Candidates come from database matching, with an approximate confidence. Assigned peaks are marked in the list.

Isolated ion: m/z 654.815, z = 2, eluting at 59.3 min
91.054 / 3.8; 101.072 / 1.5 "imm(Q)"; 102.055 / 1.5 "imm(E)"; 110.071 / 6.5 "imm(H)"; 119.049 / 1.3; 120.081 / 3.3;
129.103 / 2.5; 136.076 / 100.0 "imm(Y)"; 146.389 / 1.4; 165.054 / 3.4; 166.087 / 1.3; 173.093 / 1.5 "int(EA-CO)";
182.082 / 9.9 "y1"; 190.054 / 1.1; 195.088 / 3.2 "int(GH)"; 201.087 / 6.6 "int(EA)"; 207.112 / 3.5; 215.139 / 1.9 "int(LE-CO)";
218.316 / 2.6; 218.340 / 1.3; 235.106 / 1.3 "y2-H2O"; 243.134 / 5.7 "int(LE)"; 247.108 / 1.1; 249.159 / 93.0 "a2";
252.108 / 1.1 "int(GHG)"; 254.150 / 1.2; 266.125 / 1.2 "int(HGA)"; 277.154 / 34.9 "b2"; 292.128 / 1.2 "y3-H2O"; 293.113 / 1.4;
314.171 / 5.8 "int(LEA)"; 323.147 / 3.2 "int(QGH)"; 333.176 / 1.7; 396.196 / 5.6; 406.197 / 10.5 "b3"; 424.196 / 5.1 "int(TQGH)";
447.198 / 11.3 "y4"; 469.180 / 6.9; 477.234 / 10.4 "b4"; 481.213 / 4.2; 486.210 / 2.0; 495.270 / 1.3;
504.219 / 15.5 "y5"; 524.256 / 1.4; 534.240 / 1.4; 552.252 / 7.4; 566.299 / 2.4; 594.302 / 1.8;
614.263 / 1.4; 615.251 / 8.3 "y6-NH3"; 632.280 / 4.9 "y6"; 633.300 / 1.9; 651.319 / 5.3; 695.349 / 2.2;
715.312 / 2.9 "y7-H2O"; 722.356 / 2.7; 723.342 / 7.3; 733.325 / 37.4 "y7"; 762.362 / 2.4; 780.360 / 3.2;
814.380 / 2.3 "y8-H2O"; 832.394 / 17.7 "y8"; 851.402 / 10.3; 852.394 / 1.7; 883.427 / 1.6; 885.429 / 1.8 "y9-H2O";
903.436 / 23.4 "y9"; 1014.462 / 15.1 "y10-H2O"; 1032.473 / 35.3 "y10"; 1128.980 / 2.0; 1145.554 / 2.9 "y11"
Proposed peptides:
1. YLEAVTQGHGAY (near certain)
Mods: none | Formula: C59H85N15O19 | Monoisotopic mass: 1307.6146 Da | Matched intensity: 82% | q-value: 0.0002 | From protein: Protein mono-ADP-ribosyltransferase PARP4 (PARP4, Q9UKK3) | Protein's organism: Homo sapiens | Neutral mass: 1307.615 Da

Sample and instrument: The analysed material came from Homo sapiens. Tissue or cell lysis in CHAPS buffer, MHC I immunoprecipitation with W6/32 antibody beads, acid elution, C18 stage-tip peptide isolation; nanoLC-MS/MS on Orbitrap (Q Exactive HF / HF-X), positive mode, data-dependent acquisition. Recorded for this sample: extract: MHC class I immunoprecipitated peptides. The peptides went into the measurement without being digested by a protease.